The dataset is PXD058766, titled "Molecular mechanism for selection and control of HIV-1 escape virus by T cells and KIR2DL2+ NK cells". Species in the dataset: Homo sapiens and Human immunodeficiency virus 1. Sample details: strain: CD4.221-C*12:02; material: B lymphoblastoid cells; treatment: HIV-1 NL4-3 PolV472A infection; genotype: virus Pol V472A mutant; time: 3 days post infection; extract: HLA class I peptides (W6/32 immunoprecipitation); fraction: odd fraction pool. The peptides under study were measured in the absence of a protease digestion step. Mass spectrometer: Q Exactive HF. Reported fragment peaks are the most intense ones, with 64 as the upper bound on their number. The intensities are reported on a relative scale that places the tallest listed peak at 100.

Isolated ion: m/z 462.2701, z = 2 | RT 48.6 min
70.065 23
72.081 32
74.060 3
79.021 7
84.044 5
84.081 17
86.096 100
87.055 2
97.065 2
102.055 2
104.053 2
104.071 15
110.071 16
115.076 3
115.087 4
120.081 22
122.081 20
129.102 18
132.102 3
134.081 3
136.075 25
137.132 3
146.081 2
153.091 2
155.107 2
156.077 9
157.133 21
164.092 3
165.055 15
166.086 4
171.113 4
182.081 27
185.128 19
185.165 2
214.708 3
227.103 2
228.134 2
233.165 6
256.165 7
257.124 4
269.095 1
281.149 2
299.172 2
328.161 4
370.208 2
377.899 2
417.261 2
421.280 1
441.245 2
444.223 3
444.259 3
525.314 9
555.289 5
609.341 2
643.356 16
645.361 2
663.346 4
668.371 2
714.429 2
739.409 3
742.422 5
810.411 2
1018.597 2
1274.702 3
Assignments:
y1 +H	156.077
y2 +T	257.124
y3 +A	328.161
y4 +I	441.245
y5 +N	555.289
y6 +L	668.371
y7 +A	739.409
y7++	370.208
b2 +LA	185.128
b3 +A	256.165
a2	157.133
int(ALN)	299.172
imm. T	74.060
imm. L/I	86.096
imm. N	87.055
imm. H	110.071
Sequence: LAALNIATH
How sure: high, 99%
Other candidates: -
PTMs: none
Precursor mass error: +2.2 ppm
Share of listed intensity explained: 37%
Bond coverage: 7 of 8
From protein: tRNA (cytidine(32)/guanosine(34)-2'-O)-methyltransferase (FTSJ1, Q9UET6)
Position in protein: 137-145
Protein's organism: Homo sapiens
Order taken from the database: L1-A2